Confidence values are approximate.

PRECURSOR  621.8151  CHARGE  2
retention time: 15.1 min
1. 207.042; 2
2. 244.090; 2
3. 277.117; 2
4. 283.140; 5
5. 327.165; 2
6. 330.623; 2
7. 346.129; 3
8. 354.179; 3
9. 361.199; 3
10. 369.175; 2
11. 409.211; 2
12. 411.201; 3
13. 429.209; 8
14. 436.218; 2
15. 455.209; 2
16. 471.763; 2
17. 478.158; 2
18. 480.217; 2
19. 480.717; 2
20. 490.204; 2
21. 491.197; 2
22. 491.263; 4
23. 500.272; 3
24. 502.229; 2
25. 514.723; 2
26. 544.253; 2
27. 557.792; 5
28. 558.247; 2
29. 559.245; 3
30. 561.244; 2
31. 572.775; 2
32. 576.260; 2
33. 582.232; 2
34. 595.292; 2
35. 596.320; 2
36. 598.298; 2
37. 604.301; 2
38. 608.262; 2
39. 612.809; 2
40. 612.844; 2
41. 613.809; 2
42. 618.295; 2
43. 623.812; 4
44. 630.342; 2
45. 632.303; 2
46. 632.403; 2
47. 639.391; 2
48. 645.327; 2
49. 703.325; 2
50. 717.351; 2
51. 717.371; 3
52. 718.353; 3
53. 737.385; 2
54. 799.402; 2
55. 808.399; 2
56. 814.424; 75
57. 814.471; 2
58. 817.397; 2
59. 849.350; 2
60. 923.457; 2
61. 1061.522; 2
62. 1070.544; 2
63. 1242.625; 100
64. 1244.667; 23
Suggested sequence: GADGKPVEQWR, 99%
Monoisotopic mass: 1241.6153 Da; Mass error: +0.3 ppm; Matched intensity: 63%; From protein: Chaperonin, 33 kDa (BruAb1_0329, Q57F55); Residues whose order the peaks leave open: G1-A2, E8-Q9, W10-R11
Explained peaks: 244.090: b3, 361.199: y2, 369.175: b8-NH3^2+, 411.201: b5-H2O, 429.209: b5, 471.763: y7^2+, 491.263: y8-H2O^2+, 500.272: y8^2+, 557.792: y9^2+, 612.809: precursor-H2O^2+, 618.295: y4, 717.371: y5, 814.424: y6, 1242.625: precursor

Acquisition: Organism(s): Brucella abortus. The sample: material: cell lysate; extract: Strep-tag affinity pull-down of MpcA (MagStrep XT beads). Peptides were generated by digestion with trypsin. Mass spectrometer: timsTOF Pro.